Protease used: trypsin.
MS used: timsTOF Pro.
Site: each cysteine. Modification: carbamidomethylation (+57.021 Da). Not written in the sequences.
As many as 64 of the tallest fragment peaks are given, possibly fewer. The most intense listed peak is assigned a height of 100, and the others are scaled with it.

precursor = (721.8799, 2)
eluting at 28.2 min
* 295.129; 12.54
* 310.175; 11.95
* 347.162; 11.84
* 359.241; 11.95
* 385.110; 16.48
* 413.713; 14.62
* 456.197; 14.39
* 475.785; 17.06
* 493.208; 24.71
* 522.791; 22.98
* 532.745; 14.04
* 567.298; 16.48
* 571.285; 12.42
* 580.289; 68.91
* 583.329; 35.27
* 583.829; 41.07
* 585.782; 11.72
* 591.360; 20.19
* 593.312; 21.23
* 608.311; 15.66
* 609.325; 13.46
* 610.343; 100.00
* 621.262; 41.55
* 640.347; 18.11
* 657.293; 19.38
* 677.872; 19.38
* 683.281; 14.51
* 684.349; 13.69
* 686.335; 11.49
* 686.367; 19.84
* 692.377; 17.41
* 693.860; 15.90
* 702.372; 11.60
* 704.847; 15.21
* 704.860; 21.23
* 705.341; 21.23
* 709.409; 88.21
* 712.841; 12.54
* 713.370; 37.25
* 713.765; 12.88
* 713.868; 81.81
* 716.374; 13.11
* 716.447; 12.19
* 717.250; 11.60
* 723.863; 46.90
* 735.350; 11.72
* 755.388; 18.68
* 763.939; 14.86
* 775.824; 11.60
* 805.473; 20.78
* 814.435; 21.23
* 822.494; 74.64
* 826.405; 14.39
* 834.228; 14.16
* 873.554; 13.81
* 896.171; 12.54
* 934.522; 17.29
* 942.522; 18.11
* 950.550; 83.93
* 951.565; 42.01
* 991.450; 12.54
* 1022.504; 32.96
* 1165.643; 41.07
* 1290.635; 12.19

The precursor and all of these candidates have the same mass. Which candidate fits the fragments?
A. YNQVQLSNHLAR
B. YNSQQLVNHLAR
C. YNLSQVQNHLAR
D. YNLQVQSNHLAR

Result: B, YNSQQLVNHLAR.

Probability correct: 0.99
Explained peaks: 359.241 y3+, 610.343 y5+, 709.409 y6+, 822.494 y7+, 950.550 y8+, 475.785 y8++, 1165.643 y10+, 583.329 y10++, 640.347 y11++, 493.208 b4+, 621.262 b5+, 593.312 y5-NH3+, 692.377 y6-NH3+, 805.473 y7-NH3+, 713.370 precursor-NH3++, 583.829 y10++ 13C